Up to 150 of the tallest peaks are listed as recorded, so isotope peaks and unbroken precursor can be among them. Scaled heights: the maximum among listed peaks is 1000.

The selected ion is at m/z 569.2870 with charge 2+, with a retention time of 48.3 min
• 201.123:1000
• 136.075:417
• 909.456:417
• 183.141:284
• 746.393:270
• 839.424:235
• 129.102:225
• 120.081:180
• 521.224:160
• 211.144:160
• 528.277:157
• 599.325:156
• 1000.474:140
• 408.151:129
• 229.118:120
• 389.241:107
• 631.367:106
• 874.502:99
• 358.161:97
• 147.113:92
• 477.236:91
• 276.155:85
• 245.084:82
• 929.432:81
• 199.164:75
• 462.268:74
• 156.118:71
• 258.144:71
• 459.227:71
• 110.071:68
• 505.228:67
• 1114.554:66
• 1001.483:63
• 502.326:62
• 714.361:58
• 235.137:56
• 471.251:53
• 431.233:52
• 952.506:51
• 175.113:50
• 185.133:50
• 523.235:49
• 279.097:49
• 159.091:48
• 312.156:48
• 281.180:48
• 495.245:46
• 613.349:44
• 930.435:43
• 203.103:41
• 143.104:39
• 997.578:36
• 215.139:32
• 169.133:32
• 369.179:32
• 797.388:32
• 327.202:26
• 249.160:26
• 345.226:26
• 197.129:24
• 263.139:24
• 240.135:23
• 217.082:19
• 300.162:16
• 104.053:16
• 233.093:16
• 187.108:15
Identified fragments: 147.113 y_1, 276.155 y_2, 389.241 y_3, 502.326 y_4, 631.367 y_5, 746.393 y_6, 909.456 y_7, 229.118 b_2, 129.102 y_1-H2O, 258.144 y_2-H2O, 201.123 a_2, 279.097 internal YD, 358.161 internal DEL, 521.224 internal LYDE, 136.075 Imm-Y
Candidates:
* DLYDELIEK	very strong, 99%
Modifications: none; Chemical formula: C51H80N10O19; Calculated monoisotopic mass: 1136.5601 Da; Error: -0.6 ppm; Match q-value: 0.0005; Stretches of unproven order: D1-L2

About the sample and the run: Proteins were digested with trypsin.